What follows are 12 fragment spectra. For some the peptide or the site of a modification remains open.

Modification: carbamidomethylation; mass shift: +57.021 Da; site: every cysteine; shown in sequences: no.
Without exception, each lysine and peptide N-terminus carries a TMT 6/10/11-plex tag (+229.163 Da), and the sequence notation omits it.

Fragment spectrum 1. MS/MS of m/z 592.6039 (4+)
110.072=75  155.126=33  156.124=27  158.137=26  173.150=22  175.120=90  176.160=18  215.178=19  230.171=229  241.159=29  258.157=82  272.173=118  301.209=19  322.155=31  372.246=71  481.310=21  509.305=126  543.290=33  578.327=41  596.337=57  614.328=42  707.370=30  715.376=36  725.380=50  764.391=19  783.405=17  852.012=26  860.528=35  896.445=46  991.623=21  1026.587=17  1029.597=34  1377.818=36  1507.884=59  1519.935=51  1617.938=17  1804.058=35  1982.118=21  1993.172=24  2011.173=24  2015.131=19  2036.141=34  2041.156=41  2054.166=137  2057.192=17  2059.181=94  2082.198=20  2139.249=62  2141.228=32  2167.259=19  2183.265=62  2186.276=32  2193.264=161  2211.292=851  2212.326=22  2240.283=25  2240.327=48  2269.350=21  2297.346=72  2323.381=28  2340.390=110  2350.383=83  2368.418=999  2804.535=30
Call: none found

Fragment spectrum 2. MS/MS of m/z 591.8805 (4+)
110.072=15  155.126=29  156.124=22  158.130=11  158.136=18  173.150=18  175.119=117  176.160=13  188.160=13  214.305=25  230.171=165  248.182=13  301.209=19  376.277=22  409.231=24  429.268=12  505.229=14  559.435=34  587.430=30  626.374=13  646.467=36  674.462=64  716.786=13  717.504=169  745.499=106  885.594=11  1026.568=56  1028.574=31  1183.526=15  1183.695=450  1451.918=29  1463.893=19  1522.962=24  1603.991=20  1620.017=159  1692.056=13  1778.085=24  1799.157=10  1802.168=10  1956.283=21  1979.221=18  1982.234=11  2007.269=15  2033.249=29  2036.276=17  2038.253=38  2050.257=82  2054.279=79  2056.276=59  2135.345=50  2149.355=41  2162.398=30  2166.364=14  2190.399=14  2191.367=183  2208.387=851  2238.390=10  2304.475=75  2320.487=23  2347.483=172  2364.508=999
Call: unknown

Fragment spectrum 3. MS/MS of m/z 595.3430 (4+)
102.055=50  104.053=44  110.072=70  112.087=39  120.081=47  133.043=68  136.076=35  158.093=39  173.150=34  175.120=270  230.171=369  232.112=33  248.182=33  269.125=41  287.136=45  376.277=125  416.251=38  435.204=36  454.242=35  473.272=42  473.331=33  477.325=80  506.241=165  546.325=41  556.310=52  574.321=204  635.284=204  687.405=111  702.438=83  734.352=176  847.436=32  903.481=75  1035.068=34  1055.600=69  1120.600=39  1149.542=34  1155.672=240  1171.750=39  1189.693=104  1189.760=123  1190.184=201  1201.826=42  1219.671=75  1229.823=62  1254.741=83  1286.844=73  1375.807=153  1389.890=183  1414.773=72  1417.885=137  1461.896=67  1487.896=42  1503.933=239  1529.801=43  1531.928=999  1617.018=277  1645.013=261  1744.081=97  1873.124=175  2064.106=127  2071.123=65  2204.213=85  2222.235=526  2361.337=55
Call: unassigned

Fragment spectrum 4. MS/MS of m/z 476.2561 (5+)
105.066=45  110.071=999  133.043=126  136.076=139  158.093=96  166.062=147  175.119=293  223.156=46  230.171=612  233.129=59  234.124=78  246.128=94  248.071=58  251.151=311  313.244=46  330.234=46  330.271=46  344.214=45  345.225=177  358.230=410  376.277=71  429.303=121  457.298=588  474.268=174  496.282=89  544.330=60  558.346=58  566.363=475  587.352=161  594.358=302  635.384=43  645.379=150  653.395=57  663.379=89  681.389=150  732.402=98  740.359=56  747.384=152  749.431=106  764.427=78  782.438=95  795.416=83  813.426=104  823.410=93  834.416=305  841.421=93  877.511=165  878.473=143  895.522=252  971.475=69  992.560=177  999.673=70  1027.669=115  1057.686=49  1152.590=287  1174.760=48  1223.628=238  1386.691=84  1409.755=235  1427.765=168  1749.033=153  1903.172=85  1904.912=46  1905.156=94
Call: no peptide assigned

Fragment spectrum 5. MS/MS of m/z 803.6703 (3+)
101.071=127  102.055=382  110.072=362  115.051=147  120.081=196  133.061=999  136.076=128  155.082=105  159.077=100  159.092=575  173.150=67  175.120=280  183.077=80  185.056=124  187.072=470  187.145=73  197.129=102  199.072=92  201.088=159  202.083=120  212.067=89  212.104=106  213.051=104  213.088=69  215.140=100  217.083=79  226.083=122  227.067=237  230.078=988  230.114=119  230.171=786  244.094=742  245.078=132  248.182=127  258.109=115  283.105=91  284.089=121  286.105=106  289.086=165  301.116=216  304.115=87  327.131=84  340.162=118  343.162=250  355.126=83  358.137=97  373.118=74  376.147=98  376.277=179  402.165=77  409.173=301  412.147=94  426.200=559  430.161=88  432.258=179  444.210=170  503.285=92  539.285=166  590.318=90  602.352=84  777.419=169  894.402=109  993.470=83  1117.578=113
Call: unknown

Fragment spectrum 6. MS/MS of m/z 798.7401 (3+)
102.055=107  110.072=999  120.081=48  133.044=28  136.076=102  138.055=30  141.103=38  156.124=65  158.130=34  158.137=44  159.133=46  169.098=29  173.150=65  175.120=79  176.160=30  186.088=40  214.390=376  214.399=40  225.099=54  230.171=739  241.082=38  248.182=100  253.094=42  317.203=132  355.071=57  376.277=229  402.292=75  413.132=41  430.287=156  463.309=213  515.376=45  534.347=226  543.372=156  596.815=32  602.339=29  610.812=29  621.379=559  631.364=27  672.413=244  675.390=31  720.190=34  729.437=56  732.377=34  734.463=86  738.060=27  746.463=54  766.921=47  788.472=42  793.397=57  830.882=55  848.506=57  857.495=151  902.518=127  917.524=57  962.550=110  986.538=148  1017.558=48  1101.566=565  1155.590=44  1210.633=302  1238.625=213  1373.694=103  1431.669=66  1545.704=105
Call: SILEGTYSVPPHVSEPCHR [50%]
Peak identities: 102.055: immonium E, 110.072: immonium H, 133.044: immonium C(cam), 136.076: immonium Y, 175.120: y1, 230.171: whole tag, 317.203: b1, 402.292: a2, 430.287: b2, 515.376: a3, 543.372: b3, 672.413: b4, 729.437: b5

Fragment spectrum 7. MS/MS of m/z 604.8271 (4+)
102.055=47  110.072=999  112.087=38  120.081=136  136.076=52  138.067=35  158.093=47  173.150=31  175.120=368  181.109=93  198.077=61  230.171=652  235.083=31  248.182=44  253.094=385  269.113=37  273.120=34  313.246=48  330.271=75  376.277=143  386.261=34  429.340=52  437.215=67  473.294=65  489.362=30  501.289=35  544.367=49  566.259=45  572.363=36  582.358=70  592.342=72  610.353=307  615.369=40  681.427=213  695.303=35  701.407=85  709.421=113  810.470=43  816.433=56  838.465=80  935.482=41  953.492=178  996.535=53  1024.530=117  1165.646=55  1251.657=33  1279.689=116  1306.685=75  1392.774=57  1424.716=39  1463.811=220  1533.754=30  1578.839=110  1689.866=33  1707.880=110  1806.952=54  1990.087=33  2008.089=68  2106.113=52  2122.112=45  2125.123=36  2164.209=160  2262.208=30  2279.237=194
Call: unknown

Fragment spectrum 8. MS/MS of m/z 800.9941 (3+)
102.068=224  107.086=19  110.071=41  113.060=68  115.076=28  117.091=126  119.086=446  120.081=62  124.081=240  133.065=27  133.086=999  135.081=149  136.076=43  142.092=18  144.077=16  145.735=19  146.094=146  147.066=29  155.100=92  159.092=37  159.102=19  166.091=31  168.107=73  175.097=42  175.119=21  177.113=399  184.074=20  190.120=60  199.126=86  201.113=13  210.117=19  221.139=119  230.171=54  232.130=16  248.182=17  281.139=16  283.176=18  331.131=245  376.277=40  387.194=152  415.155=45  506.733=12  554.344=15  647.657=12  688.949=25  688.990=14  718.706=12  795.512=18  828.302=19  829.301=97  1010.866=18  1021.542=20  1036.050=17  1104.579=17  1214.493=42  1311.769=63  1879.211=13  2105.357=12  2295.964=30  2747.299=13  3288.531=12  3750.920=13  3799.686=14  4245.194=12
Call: unknown

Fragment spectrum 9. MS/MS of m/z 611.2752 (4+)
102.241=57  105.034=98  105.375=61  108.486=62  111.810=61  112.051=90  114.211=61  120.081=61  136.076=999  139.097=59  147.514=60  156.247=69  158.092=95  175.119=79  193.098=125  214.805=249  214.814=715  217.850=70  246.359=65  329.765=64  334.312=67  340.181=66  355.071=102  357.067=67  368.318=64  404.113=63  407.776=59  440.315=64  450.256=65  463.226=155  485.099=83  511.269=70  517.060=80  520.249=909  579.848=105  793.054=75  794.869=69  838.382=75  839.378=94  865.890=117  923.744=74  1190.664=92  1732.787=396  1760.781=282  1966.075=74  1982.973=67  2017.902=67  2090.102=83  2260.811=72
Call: unassigned

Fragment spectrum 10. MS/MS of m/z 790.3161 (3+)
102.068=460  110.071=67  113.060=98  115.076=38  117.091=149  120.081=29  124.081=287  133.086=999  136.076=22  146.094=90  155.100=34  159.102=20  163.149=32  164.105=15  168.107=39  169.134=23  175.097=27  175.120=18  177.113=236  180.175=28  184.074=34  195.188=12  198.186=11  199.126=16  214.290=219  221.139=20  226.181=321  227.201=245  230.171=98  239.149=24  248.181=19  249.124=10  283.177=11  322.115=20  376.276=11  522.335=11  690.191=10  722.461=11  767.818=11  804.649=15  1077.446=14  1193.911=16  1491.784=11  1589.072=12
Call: no reliable match

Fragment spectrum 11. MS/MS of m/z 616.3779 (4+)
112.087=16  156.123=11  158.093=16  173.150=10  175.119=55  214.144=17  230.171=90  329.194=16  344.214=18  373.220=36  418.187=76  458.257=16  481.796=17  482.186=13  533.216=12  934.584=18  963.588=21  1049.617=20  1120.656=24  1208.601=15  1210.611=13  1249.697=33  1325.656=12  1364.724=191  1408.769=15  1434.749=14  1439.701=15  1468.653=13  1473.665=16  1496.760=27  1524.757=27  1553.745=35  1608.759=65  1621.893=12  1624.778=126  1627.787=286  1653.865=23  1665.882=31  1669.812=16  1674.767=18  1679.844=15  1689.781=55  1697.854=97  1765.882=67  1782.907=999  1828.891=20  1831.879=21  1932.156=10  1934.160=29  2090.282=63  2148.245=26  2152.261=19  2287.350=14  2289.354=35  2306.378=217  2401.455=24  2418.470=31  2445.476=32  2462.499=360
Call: no confident match

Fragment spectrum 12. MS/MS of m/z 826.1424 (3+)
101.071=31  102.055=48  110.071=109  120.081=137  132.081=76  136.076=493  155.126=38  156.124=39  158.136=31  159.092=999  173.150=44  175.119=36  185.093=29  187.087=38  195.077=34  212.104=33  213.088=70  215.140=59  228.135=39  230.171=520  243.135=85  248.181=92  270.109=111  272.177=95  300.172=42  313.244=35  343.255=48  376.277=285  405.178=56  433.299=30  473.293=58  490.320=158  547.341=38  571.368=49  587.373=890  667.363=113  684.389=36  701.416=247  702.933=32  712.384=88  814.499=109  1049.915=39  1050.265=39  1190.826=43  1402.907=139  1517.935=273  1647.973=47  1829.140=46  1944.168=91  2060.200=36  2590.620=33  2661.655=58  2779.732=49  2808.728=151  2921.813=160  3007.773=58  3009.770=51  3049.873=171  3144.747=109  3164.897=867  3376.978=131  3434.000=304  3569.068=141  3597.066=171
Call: unidentified

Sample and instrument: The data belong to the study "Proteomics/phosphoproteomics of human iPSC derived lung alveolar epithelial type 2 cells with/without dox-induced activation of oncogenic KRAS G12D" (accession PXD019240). Derived from Homo sapiens. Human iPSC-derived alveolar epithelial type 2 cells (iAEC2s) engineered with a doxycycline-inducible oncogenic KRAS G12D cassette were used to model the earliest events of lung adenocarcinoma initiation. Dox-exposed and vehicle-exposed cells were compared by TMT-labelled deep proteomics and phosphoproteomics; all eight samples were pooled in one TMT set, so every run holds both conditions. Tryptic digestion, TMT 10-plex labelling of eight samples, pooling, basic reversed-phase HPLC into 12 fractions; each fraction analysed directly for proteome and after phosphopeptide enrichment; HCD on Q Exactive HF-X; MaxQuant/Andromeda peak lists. The digest was prepared with trypsin. Data acquired on Q Exactive HF-X. Charge deconvolution was applied to those fragments whose charge was readable.